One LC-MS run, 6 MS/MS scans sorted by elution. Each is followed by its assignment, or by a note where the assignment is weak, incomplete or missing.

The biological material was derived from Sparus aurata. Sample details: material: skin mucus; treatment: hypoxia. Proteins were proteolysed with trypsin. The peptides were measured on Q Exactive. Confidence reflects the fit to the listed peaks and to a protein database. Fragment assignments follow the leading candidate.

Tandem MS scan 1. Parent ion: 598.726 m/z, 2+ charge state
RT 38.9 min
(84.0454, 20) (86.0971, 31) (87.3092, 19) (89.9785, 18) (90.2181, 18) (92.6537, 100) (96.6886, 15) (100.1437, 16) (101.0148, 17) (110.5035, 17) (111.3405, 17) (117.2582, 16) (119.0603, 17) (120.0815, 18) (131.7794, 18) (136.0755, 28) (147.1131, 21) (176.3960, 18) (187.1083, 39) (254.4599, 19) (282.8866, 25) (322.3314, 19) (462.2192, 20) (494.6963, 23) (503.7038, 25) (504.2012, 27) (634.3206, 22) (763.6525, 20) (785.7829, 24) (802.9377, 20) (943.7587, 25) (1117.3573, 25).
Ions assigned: none made
ID: unassigned

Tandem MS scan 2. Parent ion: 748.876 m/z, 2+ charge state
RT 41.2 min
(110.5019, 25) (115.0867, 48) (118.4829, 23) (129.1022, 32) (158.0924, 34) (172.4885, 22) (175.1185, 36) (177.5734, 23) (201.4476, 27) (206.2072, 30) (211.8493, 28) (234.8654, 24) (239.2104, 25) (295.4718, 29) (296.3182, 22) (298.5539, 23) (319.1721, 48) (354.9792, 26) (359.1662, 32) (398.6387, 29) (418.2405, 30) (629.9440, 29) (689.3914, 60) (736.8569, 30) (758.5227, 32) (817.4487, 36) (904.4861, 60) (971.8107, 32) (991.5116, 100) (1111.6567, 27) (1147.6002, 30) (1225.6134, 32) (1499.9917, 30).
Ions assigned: none made
ID: no reliable match

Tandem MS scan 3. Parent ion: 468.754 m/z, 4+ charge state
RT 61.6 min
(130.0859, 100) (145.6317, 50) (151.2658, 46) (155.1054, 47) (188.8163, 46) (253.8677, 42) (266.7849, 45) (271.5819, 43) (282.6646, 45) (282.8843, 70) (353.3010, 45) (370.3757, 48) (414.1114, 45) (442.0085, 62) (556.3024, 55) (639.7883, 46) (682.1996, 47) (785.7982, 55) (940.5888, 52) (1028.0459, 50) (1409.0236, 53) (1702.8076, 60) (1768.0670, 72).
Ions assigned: none made
ID: unassigned

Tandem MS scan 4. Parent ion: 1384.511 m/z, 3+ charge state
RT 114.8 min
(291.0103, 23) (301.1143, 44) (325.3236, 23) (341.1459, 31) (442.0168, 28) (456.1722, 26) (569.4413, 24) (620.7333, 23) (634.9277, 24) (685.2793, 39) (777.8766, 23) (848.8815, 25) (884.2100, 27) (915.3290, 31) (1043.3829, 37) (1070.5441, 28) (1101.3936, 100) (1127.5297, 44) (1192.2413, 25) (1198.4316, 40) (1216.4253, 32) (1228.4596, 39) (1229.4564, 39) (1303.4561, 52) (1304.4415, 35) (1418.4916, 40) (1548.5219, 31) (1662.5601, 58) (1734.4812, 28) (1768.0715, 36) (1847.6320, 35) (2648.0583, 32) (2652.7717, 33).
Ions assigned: none made
ID: not identified

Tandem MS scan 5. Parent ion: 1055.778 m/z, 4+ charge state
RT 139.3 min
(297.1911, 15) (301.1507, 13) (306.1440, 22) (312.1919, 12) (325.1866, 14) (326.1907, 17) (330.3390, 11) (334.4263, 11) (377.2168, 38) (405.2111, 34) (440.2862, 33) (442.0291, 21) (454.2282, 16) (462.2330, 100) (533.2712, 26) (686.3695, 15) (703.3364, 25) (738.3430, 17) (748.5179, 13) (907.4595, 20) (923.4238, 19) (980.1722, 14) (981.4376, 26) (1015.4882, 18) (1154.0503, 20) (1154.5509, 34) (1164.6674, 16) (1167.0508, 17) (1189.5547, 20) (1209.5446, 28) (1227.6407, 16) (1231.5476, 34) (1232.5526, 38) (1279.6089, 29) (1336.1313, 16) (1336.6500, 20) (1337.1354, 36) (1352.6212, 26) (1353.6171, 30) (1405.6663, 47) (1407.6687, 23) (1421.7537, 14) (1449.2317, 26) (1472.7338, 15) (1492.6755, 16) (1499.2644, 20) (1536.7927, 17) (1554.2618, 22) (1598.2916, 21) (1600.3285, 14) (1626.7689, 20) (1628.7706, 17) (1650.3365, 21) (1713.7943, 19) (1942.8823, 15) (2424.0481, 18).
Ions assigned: none made
ID: no confident match

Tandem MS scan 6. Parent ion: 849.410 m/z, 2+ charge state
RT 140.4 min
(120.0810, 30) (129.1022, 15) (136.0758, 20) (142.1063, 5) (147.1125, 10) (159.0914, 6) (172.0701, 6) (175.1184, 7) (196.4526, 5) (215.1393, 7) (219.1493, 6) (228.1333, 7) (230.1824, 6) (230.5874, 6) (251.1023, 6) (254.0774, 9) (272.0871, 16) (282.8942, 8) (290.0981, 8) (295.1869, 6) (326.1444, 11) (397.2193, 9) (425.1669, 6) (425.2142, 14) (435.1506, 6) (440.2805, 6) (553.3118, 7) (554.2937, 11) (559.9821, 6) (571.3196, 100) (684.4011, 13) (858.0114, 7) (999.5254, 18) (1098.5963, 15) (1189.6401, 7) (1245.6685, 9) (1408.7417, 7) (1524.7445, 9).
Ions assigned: none made
ID: no confident match